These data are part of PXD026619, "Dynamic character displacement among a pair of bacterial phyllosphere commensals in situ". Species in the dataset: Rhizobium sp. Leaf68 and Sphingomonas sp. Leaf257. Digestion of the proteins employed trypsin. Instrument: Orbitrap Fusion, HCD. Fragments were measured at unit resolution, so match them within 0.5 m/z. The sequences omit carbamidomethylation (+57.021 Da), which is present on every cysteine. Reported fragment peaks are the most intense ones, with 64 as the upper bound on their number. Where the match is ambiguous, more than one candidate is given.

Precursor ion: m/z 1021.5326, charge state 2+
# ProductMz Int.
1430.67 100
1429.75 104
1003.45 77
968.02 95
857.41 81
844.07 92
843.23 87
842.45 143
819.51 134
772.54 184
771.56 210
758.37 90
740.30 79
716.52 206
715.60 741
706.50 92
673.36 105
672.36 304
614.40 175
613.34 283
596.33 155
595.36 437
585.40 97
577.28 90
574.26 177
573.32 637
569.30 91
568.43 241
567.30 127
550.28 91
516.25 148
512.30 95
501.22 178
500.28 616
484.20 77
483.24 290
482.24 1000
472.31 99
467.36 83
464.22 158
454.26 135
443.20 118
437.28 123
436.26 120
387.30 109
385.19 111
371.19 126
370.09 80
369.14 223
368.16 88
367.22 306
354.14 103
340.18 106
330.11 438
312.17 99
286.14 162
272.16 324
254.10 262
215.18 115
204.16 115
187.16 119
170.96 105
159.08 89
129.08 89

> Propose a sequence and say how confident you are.
  GLTLDIPAGTTCAVVGPSGAGK - 0.99

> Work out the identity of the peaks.
y1-H2O 129.08; b2 170.96; y2-NH3 187.16; y2 204.16; b3-H2O 254.10; b3 272.16; b4-H2O 367.22; b4-H2O isotope 368.16; b4 385.19; a5 472.31; b5-H2O 482.24; b5-H2O isotope 483.24; b5 500.28; b5 isotope 501.22; y6 516.25; y7 573.32; y7 isotope 574.26; a6 585.40; b6-H2O 595.36; b6-H2O isotope 596.33; b6 613.34; y8 672.36; y8 isotope 673.36; y16 2+ 715.60; y9 771.56; y10 842.45; y16 1429.75; y16 isotope 1430.67

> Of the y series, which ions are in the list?
y2, y6, y7, y8, y9, y10 and y16.